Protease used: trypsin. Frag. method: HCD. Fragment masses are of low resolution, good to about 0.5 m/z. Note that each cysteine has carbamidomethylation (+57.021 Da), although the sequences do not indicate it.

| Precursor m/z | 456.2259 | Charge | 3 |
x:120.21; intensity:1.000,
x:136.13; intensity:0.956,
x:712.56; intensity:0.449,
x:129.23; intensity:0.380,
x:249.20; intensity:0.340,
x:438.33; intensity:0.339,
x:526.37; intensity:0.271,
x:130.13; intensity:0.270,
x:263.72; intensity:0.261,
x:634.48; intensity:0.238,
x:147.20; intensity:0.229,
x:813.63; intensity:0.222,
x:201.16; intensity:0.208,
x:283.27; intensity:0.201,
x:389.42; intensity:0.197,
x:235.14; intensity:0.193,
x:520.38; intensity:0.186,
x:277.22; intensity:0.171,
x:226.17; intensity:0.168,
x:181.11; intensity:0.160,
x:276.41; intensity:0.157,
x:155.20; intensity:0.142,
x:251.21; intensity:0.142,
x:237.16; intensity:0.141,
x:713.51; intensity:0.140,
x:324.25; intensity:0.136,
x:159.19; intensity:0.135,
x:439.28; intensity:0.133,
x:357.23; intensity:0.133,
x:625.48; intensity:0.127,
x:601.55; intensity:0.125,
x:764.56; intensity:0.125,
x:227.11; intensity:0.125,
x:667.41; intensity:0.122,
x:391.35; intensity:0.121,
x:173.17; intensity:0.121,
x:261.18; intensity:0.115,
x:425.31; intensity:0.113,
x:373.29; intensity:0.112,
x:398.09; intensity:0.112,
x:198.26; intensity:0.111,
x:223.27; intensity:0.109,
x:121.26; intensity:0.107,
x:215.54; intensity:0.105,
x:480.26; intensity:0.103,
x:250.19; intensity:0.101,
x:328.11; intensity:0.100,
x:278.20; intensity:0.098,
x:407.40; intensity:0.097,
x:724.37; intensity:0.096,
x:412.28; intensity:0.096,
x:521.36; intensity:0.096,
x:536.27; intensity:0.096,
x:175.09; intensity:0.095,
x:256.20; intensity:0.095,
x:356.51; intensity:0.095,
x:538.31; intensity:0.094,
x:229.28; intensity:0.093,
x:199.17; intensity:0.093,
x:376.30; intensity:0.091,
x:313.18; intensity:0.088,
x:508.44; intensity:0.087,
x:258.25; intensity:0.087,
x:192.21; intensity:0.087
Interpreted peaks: F immonium = 120.21, Y immonium = 136.13, y6 = 712.56, y1-H2O = 129.23, y4 or a4 = 526.37, y1 = 147.20, y7 = 813.63, y3 = 389.42, y2 = 276.41, y6 iso1 = 713.51, y5 = 625.48, b3 = 391.35, b3-H2O = 373.29, y7++ = 407.40, y4-H2O = 508.44, y2-H2O = 258.25
Best candidate: QDFYTSVHIEK (confidence 99%)
PTMs: none; Elemental formula: C62H91N15O20; Theoretical neutral mass: 1365.6565 Da; Intensity explained: 41%; Backbone bonds with an ion: 7 of 10; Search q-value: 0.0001; Protein: DNA-directed RNA polymerase subunit beta (rpoB, Q9RVV9); Residues: 736-746; Species: Deinococcus radiodurans